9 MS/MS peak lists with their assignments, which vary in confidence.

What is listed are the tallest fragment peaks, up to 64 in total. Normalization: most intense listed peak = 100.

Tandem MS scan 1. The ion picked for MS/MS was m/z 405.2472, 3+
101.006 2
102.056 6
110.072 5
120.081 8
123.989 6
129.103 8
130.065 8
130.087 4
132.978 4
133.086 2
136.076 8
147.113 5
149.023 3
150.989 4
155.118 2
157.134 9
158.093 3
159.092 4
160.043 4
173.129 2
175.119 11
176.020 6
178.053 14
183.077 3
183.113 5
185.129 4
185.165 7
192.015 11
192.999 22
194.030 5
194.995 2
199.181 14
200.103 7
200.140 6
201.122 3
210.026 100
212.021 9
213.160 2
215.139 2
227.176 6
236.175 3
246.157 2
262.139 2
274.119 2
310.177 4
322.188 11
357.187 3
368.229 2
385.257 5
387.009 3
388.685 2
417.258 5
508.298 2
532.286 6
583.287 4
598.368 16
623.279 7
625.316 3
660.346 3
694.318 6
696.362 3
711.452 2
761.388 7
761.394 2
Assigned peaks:
- y1-NH3, 158.093
- y1, 175.119
- a2, 199.181
- b2, 227.176
- y3, 417.258
- y4, 532.286
- y5, 660.346
- y6, 761.388
Proposed peptide: LLLLTQN[+0.9840]NKR - 80%

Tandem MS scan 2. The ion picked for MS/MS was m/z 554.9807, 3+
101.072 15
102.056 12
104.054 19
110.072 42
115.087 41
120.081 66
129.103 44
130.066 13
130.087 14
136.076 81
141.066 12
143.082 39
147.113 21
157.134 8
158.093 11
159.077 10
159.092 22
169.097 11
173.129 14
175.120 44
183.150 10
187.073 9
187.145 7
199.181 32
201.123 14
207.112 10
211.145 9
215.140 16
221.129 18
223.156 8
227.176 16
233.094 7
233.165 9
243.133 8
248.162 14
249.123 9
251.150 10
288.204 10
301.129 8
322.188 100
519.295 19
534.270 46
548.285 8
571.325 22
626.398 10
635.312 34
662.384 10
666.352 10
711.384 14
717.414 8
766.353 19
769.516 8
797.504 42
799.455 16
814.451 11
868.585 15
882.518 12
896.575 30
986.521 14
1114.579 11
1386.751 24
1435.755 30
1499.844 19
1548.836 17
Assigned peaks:
- imm M, 104.054
- imm F, 120.081
- y1-NH3, 158.093
- y1, 175.120
- a2, 199.181
- b2, 227.176
- y2, 322.188
- y4, 534.270
- y5, 635.312
- y6, 766.353
- a7, 769.516
- b7, 797.504
- b8, 896.575
- y10-H2O, 1114.579
- y12, 1435.755
- y13, 1548.836
Proposed peptide: ILFRPVAVMTPDFR picked at isotope +1 - 99%

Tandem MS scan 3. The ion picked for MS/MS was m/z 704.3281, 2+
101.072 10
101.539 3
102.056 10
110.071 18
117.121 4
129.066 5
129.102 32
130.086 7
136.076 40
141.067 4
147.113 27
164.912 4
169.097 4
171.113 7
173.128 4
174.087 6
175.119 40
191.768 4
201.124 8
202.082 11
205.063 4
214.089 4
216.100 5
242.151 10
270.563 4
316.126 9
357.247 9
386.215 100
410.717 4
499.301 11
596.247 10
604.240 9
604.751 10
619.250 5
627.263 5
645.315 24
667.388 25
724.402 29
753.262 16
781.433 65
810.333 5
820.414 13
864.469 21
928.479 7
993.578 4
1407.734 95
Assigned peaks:
- imm Y, 136.076
- int PA, 169.097
- a2, 174.087
- y1, 175.119
- b2, 202.082
- int M[+15.9949]G, 205.063
- b4, 316.126
- y3, 386.215
- y4, 499.301
- b7-CH4SO, 619.250
- y6, 667.388
- y7, 724.402
- y8, 781.433
- y9-CH4SO, 864.469
- y9, 928.479
Proposed peptide: NSGGYM[+15.9949]GGPALPNR picked at isotope +1 - 99%

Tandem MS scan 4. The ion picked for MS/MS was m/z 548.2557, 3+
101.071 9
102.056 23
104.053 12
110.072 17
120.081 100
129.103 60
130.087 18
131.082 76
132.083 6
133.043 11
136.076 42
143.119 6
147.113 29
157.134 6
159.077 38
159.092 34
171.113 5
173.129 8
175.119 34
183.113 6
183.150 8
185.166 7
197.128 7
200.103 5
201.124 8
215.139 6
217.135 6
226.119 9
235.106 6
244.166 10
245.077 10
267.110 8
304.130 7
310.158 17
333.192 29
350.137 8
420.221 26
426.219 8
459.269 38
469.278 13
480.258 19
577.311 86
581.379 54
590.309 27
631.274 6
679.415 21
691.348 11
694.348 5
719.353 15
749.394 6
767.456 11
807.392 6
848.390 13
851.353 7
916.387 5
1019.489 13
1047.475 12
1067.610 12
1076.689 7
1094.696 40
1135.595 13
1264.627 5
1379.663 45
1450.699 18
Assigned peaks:
- imm Q, 101.071
- imm E, 102.056
- imm M, 104.053
- a2, 131.082
- imm C(cam), 133.043
- imm Y, 136.076
- b2, 159.077
- y1, 175.119
- b3-H2O, 304.130
- y4, 459.269
- y5, 590.309
- y6, 719.353
- y7, 848.390
Proposed peptide: ASYAQIC[+57.0215]EEMGINR picked at isotope +1 - 85%

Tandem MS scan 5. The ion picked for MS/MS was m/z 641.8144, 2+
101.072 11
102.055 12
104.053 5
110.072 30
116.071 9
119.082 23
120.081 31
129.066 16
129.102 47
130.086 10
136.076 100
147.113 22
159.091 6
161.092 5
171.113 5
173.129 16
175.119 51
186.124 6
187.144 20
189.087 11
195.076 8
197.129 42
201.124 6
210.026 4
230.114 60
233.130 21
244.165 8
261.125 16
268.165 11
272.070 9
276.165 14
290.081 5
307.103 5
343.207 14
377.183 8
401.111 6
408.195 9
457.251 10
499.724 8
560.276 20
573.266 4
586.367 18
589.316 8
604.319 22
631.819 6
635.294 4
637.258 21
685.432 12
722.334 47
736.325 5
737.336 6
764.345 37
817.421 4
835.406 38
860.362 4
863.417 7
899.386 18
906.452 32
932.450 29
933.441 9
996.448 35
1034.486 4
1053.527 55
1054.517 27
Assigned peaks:
- imm E, 102.055
- imm M, 104.053
- imm Y, 136.076
- y1, 175.119
- a2, 187.144
- b2-H2O, 197.129
- b3-H2O, 268.165
- y5, 637.258
- y6, 736.325
- b8, 863.417
- y7, 899.386
- y8, 996.448
Proposed peptide: LTAPYVAM[+15.9949]EDR picked at isotope +1 - 99%

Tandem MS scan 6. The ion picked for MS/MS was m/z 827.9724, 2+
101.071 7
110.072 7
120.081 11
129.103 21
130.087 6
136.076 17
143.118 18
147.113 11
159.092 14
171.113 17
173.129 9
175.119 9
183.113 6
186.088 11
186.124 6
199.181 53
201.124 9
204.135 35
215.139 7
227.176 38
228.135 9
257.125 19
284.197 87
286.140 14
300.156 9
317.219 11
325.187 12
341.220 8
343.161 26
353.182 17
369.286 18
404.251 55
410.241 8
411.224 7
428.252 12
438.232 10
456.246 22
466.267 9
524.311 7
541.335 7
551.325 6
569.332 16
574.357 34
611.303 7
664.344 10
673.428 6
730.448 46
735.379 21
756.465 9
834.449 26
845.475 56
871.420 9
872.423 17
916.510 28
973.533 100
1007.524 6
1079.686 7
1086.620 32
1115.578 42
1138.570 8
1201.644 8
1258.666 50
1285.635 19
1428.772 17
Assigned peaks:
- y1-H2O, 129.103
- y1-NH3, 130.087
- int LG-CO, 143.118
- y1, 147.113
- int LG, 171.113
- int IS-CO, 173.129
- int IS-H2O, 183.113
- y2-H2O, 186.124
- a2, 199.181
- int IS, 201.124
- y2, 204.135
- b2, 227.176
- int GLG, 228.135
- b3, 284.197
- int LGD, 286.140
- y3, 317.219
- int LGLG, 341.220
- int GLGD, 343.161
- y4, 404.251
- a6, 541.335
- b6-H2O, 551.325
- b6, 569.332
- y6, 574.357
- y7, 673.428
- y8, 730.448
- y9, 845.475
- y10, 916.510
- y11, 973.533
- y12, 1086.620
- y13, 1201.644
- y14, 1258.666
- y16, 1428.772
Proposed peptide: ILGLGDLGAN[+0.9840]GVGISIGK - 99%

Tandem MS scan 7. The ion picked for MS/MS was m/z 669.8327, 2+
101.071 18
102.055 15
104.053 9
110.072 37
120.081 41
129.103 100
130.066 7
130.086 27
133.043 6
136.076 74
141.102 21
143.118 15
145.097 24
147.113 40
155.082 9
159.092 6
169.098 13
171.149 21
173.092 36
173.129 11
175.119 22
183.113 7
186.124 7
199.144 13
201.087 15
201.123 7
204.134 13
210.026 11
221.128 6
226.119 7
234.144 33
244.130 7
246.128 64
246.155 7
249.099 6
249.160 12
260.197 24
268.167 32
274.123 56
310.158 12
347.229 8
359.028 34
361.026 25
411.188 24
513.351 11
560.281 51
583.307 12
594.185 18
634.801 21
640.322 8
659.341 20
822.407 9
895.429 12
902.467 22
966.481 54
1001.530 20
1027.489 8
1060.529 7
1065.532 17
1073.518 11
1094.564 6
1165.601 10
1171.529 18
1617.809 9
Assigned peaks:
- imm Q, 101.071
- imm M, 104.053
- y1-H2O, 129.103
- y1-NH3, 130.086
- imm C(cam), 133.043
- y1, 147.113
- y2, 234.144
- a2, 246.128
- b2, 274.123
- y3, 347.229
- y7, 895.429
- y8, 966.481
- y9, 1065.532
Proposed peptide: VC[+71.0371]VAQM[+15.9949]C[+57.0215]IISK - 75%

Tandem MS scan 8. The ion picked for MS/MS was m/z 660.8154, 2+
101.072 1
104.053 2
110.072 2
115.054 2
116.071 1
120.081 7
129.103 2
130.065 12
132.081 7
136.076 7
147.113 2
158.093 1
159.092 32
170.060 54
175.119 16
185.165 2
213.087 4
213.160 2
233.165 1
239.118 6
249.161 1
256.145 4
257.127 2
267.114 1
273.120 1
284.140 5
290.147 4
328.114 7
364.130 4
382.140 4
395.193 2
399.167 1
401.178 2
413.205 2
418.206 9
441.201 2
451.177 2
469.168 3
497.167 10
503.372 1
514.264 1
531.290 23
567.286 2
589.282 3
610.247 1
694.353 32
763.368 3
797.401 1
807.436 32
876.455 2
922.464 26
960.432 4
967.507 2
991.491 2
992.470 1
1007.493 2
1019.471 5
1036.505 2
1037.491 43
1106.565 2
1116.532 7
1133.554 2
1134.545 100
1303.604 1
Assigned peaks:
- imm Q, 101.072
- imm Y, 136.076
- y1-NH3, 158.093
- imm W, 159.092
- y1, 175.119
- int PN[+0.9840], 213.087
- a2, 256.145
- y2-NH3, 273.120
- b2, 284.140
- y2, 290.147
- int PN[+0.9840]D, 328.114
- b3-NH3, 382.140
- b3, 399.167
- y3-NH3, 401.178
- y3, 418.206
- int PN[+0.9840]DL, 441.201
- b4-NH3, 497.167
- y4-NH3, 514.264
- y4, 531.290
- b5-NH3, 610.247
- y5, 694.353
- y6, 807.436
- y7, 922.464
- y8, 1037.491
- y9-H2O, 1116.532
- y9, 1134.545
Proposed peptide: WPN[+0.9840]DLYLQDR - 99%

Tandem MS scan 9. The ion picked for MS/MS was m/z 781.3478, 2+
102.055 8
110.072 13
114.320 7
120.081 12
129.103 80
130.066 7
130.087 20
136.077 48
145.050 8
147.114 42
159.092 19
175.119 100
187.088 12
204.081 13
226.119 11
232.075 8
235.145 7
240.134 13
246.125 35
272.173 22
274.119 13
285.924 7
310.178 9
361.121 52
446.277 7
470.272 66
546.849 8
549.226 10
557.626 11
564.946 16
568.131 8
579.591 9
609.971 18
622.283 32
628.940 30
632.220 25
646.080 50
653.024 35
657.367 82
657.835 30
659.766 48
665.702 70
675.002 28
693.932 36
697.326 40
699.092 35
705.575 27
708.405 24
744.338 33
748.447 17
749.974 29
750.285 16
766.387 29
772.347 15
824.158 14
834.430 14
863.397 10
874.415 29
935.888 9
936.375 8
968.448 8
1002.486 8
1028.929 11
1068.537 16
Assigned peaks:
- imm E, 102.055
- imm W, 159.092
- y1, 175.119
- a2, 246.125
- y2, 272.173
- b2, 274.119
- y4, 470.272
- precursor-NH3++, 772.347
- y7, 874.415
- y8, 1002.486
Proposed peptide: SWGNNQEM[+15.9949]QPTPR picked at isotope +1 - 99%

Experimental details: Material from Trypanosoma brucei was analysed. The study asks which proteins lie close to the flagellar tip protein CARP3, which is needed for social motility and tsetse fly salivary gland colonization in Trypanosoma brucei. Proteolysis was carried out with trypsin. Mass spectrometer used: Q Exactive. Fragment m/z values are singly charged equivalents where a charge could be assigned, and as recorded otherwise.